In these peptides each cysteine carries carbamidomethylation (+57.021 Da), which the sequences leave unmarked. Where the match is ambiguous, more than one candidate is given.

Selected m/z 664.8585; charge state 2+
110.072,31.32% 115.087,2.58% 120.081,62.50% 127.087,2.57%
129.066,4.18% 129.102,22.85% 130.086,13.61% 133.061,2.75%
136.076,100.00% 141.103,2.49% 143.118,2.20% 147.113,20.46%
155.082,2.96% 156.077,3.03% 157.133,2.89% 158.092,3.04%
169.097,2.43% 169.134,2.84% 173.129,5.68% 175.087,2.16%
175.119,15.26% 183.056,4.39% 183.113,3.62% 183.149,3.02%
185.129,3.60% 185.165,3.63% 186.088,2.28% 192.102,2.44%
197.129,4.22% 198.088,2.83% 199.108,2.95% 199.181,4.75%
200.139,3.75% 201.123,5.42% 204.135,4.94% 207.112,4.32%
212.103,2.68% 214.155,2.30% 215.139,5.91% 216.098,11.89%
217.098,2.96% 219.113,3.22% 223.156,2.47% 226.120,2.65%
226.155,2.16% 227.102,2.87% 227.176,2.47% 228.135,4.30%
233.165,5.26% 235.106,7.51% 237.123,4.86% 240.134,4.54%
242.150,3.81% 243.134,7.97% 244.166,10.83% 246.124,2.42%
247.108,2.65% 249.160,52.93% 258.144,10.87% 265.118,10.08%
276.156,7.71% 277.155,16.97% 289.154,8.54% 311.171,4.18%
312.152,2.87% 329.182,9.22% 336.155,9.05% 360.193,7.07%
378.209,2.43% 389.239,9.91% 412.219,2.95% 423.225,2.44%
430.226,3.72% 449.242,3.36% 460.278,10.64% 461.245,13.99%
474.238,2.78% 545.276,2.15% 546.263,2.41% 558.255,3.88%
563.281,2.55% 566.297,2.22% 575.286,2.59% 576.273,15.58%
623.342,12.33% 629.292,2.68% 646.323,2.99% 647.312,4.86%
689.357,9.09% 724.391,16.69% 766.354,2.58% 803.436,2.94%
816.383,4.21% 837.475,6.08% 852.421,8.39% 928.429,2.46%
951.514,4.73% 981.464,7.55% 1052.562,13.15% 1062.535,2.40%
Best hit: LYTNLTYALEK (high)
Elemental formula: C62H97N13O19
Monoisotopic mass: 1327.7024 Da
Bonds covered: 9 of 10
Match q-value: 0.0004
Neutral mass: 1327.702 Da
Residues the ladder does not order: L1-Y2
Marked peaks: y1-H2O = 129.102 | y1-NH3 = 130.086 | immonium Y = 136.076 | y1 = 147.113 | internal AL-CO = 157.133 | internal AL = 185.129 | internal LT-H2O = 197.129 | internal TN-H2O = 198.088 | internal NL-CO = 200.139 | internal YA-CO = 207.112 | internal LT = 215.139 | internal TN = 216.098 | internal NL = 228.135 | internal YA = 235.106 | internal YT-CO = 237.123 | internal LE = 243.134 | internal YT-H2O = 247.108 | a2 = 249.160 | y2-H2O = 258.144 | internal YT = 265.118 | y2 = 276.156 | b2 = 277.155 | internal TNL-H2O = 311.171 | internal TNL = 329.182 | internal TYA = 336.155 | b3-H2O = 360.193 | y3 = 389.239 | internal LTYA = 449.242 | y4 = 460.278 | b4-H2O = 474.238 | y5 = 623.342 | b6-NH3 = 689.357 | y6 = 724.391 | y7 = 837.475 | b7-NH3 = 852.421 | y8 = 951.514 | y9 = 1052.562

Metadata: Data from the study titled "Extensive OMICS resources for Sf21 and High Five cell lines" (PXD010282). Species in the dataset: Spodoptera frugiperda and Trichoplusia ni. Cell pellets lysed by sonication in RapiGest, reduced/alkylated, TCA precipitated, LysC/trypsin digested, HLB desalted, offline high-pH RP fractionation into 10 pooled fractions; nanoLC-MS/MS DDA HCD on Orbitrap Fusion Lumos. Proteolysis: trypsin. Fragment m/z values are singly charged equivalents where a charge could be assigned, and as recorded otherwise.